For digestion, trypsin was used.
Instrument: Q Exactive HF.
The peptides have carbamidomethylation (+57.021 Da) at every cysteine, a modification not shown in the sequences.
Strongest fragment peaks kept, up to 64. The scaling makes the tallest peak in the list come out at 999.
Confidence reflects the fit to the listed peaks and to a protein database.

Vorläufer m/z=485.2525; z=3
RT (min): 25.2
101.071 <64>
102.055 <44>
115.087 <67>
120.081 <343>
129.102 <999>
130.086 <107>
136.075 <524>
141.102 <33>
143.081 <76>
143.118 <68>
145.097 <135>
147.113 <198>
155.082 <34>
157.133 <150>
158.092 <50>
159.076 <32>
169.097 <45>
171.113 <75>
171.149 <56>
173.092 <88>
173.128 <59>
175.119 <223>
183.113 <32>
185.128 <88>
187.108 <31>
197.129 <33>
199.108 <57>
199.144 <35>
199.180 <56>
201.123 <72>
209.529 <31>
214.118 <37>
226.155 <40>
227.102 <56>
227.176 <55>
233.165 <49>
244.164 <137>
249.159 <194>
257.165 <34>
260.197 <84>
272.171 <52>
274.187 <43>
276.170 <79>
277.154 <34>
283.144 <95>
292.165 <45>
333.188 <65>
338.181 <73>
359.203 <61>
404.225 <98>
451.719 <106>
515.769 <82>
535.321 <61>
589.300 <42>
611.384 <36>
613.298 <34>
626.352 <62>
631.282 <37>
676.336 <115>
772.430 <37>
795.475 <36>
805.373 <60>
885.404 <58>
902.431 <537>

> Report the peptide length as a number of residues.
A total of 13 residues.

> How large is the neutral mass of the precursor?
Mass (neutral) 1452.736 Da, computed as (m/z − 1.00728) × 3.

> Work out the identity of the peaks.
y1 (175.119), y2 (276.170), y3 (333.188), y4 (404.225), y6 (589.300), y7 (676.336), y8 (805.373), y9 (902.431), y9^2+ (451.719), y10^2+ (515.769), b2 (277.154), y1-NH3 (158.092), y9-NH3 (885.404), a2 (249.159), Imm-Q (101.071), Imm-E (102.055), Imm-F (120.081), Imm-Y (136.075)

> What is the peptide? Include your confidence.
* IYFKPESGQAGTR (prob. 0.99)

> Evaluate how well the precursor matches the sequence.
From the calculated m/z, 485.2527, an error of -0.3 ppm follows.

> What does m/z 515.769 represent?
At m/z 515.769: y10^2+, corresponding to the last 10 residues (KPESGQAGTR), charge 2+.

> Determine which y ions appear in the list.
y1, y2, y3, y4, y6, y7, y8, y9 and y10.

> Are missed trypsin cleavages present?
Missed sites: 0.